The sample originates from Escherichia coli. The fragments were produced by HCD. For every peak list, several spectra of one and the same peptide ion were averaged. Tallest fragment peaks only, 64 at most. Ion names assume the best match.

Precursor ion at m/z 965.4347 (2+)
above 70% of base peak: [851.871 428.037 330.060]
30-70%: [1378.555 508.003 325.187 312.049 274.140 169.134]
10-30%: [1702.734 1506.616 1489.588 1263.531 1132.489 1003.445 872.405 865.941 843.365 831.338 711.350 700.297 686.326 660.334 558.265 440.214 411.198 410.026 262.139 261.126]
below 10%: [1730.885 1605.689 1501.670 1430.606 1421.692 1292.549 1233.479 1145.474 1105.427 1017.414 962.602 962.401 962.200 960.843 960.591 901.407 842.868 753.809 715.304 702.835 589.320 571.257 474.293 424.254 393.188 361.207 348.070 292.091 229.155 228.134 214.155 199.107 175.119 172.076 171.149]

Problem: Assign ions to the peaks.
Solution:
  851.871 y14 2+
  325.187 b4
  1378.555 y11
  274.140 y3
  872.405 y7
  1506.616 y12
  440.214 internal-PVQD
  1003.445 y8
  1132.489 y9
  686.326 y6
  1702.734 y14
  1263.531 y10
  411.198 y4
  1489.588 y12-NH3
  843.365 y14-NH3 2+
  700.297 internal-PVQDME
  558.265 y5
  228.134 b3
  1605.689 y13
  753.809 y12 2+
  393.188 y4-H2O
  571.257 internal-PVQDM
  1501.670 b13-H2O
  199.107 internal-PT
  424.254 b5
  842.868 y14-H2O 2+
  901.407 y15 2+

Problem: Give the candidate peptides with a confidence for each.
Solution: AGVPVQDMEMWQFHPTG
Estimated confidence: 99%